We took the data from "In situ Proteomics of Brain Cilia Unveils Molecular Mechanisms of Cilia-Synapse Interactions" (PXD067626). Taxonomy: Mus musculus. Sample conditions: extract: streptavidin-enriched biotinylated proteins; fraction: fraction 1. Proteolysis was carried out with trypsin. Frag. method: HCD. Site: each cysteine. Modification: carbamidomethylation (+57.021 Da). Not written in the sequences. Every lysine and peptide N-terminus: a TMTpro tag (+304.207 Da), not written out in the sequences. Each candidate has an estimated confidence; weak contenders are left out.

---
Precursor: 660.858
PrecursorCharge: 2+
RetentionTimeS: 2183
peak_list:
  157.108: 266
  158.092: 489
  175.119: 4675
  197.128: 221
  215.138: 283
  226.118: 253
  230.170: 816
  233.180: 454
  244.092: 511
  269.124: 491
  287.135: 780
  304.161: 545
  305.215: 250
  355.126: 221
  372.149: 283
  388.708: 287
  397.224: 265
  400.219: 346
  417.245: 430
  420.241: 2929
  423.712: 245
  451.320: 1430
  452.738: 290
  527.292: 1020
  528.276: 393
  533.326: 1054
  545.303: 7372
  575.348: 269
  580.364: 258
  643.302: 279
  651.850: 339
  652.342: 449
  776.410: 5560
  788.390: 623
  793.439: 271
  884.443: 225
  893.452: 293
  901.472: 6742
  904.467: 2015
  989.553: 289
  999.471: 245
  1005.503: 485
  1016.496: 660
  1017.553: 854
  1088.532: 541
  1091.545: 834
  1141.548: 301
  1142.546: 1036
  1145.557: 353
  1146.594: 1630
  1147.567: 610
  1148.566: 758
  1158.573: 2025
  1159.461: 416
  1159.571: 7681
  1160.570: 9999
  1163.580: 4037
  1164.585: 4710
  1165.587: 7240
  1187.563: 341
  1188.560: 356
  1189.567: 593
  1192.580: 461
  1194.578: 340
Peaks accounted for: y(4)+ at 545.303, y(7)+ at 901.472, b(4)+ at 776.410, y(1)+ at 175.119, b(1)+ at 420.241, b(5)+ at 904.467, b(7)+ at 1146.594, b(2)+ at 533.326, y(4)-H2O+ at 527.292, b(6)+ at 1017.553, y(2)-NH3+ at 287.135, y(6)+ at 788.390, y(2)+ at 304.161, internal-QD at 244.092, y(1)-NH3+ at 158.092, precursor-NH3++ at 652.342, y(3)+ at 417.245, y(4)-NH3+ at 528.276, y(3)-NH3+ at 400.219, precursor-H2O++ at 651.850, a(6)+ at 989.553, internal-QDQ at 372.149, y(5)-NH3+ at 643.302, y(1)-H2O+ at 157.108, whole tag at 305.215, y(7)-NH3+ at 884.443
Sequence: DIQDQLER 99%
Mods: only the fixed ones; Formula: C49[13C]7H94N14[15N]2O20; Calculated monoisotopic mass: 1319.7006 Da; Matched intensity: 44%; Backbone bonds with an ion: 6 of 7; Protein: Cyclin-dependent kinase 14 (Cdk14, O35495); Protein's organism: Mus musculus; Residues whose order the peaks leave open: Q3-D4